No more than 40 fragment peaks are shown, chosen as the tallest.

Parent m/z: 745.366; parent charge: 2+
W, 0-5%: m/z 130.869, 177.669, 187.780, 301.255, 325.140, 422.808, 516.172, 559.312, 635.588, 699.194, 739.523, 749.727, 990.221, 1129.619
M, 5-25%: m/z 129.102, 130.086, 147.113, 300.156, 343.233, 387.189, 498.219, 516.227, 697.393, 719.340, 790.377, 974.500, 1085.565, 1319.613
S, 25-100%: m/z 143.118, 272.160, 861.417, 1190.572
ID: [Carbamidomethyl]-LESELAAC[Carbamidomethyl]TDPVK, more likely than not, 75% / another sequence or form, less likely, 25%
Neutral mass: 1488.717 Da
Matched peaks:
mz,ion
129.10,y(1)-H2O
130.09,y(1)-NH3
143.12,a(1)
147.11,y(1)
272.16,a(2)
300.16,b(2)
343.23,y(3)
387.19,b(3)
498.22,b(4)-H2O
516.23,b(4)
559.31,y(5)
719.34,y(6)
790.38,y(7)
861.42,y(8)
974.50,y(9)
1190.57,y(11)
1319.61,y(12)

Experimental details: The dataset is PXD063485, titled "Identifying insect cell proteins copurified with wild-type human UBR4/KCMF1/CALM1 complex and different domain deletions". Organism: Trichoplusia ni. The sample: strain: High Five cells; material: purified recombinant human UBR4/KCMF1/CALM1 complex with copurified insect proteins; extract: HisTrap affinity and size-exclusion purification. enzyme=trypsin. MS instrument: Orbitrap Exploris 480 | fragmentation: HCD.